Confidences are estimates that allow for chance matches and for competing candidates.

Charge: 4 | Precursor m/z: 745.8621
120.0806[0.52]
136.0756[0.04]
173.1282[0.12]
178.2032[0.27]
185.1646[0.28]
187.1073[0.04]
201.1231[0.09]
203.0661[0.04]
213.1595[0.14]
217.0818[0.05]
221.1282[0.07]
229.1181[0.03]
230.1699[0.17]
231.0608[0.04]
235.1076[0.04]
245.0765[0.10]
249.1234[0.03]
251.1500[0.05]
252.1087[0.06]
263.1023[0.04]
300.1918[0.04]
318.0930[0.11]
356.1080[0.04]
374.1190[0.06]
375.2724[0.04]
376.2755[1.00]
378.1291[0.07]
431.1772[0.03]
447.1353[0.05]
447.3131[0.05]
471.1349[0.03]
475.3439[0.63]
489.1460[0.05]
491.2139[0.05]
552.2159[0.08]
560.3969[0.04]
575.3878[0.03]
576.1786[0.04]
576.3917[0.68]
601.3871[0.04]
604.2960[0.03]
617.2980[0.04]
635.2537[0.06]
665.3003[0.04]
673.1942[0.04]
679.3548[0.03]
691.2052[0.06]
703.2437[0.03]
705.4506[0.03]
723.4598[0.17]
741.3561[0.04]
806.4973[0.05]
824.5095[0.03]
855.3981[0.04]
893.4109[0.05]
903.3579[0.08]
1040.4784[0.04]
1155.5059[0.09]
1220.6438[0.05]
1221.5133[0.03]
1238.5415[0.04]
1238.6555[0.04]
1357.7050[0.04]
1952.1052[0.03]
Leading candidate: VLSDDEEDVDFDIIHNANDTFTVK[+229.1629] [90%]
Modifications: a TMT 6/10/11-plex tag on K24
Calculated mass: 2979.4188 Da
Mass error: +0.2 ppm
Explained intensity: 80%
Bond coverage: 9 of 23
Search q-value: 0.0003
Taxon: Mus musculus
Measured neutral mass: 2979.419 Da
Peak assignments: 120.0806 -> imm. F, 173.1282 -> internal LS-28, 185.1646 -> a2, 201.1231 -> internal LS, 203.0661 -> internal SD, 213.1595 -> b2, 217.0818 -> internal DT, 221.1282 -> internal TF-28, 229.1181 -> internal DI, 230.1699 -> cleaved tag, 231.0608 -> internal DD, 235.1076 -> internal DF-28, 245.0765 -> internal DE, 249.1234 -> internal TF, 251.1500 -> internal IH, 252.1087 -> internal HN, 263.1023 -> internal DF, 300.1918 -> b3, 318.0930 -> internal SDD, 356.1080 -> internal DEE-18, 374.1190 -> internal DEE, 376.2755 -> y1, 378.1291 -> internal DFD, 431.1772 -> internal LSDD, 447.1353 -> internal SDDE, 475.3439 -> y2, 489.1460 -> internal DDEE, 491.2139 -> internal DFDI, 576.3917 -> y3, 679.3548 -> y10-18^2, 705.4506 -> y4-18, 723.4598 -> y4, 741.3561 -> prec-18^4, 806.4973 -> y5-18, 824.5095 -> y5, 903.3579 -> b8, 1220.6438 -> y9-18, 1238.6555 -> y9, 1357.7050 -> y10-18

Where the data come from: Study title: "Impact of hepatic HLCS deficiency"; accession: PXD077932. The material is from Mus musculus. Experimental condition: run type: fraction series; material: liver; genotype: Hlcs floxed; time: 24 h fasted; tmt mix: eGFP-injected control and iCre-injected Hlcs liver knockout; fraction: 20. Enzymatic digestion was performed using trypsin. Instrument: Orbitrap Fusion Lumos (fragmentation by HCD).